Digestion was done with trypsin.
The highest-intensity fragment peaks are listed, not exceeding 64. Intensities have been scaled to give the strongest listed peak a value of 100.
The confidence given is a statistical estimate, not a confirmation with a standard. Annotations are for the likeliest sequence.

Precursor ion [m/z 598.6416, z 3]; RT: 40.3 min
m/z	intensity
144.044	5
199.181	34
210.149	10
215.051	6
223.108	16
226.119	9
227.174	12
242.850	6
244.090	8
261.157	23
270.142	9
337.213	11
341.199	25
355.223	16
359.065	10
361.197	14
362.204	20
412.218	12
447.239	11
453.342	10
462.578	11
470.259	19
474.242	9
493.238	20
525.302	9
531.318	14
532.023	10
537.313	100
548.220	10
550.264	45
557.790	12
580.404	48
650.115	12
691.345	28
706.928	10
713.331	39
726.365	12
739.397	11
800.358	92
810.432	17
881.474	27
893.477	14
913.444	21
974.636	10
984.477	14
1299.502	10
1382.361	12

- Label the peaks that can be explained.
  261.16 y(2) +NK, 362.20 y(3) +T, 493.24 y(4) +M, 550.26 y(5) +G, 713.33 y(6) +Y, 800.36 y(7) +S, 913.44 y(8) +L, 984.48 y(9) +A, 227.17 b(2) +II, 470.26 b(4) +NE, 739.40 b(7) +PTA, 810.43 b(8) +A, 881.47 b(9) +A, 199.18 a(2), 270.14 internal PTA, 412.22 internal PTAAA, 525.30 internal PTAAAL

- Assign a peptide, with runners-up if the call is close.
  IINEPTAAALSYGMTNK (firm)

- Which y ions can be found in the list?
  y2, y3, y4, y5, y6, y7, y8 and y9.